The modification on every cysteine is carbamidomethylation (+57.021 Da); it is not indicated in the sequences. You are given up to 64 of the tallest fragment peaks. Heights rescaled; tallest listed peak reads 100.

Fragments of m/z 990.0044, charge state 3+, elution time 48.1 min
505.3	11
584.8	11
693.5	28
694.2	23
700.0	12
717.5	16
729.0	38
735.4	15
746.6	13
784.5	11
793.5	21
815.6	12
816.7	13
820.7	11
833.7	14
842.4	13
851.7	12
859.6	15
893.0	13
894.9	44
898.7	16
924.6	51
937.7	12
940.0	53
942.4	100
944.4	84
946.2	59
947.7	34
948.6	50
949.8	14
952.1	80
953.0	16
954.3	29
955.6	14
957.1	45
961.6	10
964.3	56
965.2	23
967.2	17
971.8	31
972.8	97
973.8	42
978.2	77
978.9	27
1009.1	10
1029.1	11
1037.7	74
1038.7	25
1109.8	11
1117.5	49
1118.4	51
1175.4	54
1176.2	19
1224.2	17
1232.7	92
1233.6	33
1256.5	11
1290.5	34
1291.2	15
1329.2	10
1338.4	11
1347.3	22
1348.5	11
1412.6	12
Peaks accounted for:
m/z 944.4: y8
m/z 584.8: y10^2+ +SH
m/z 693.5: y12^2+ +GC
m/z 729.0: y13^2+ +A
m/z 793.5: y14^2+ +E
m/z 952.1: y17^2+ +N(deam)SD
m/z 1037.7: y19^2+ +GD
m/z 1118.4: y20^2+ +C
m/z 1175.4: y21^2+ +D
m/z 1232.7: y22^2+ +N
m/z 1347.3: y24^2+ +ND
m/z 820.7: b15^2+
m/z 505.3: b4 or y4-H2O
Best candidate: CDNDNDCGDN(deam)SDEAGCSHSCSSTQFK (30%); alternatively CDNDN(deam)DCGDNSDEAGCSHSCSSTQFK (20%); alternatively CDN(deam)DNDCGDNSDEAGCSHSCSSTQFK (5%); alternatively another sequence or form (45%)
Same sequence; the site is what is uncertain.

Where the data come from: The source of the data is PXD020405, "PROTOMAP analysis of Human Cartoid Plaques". The sample under study is from Homo sapiens. Recorded for this sample: material: carotid atherosclerotic plaque tissue; clinical group: carotid atherosclerosis; method: SDS-PAGE in-gel tryptic digest, label-free LC-MS/MS; fraction: gel band 1. Peptides were produced with trypsin as the protease. The experiment used CID for fragmentation. Fragment masses are of low resolution, good to about 0.5 m/z.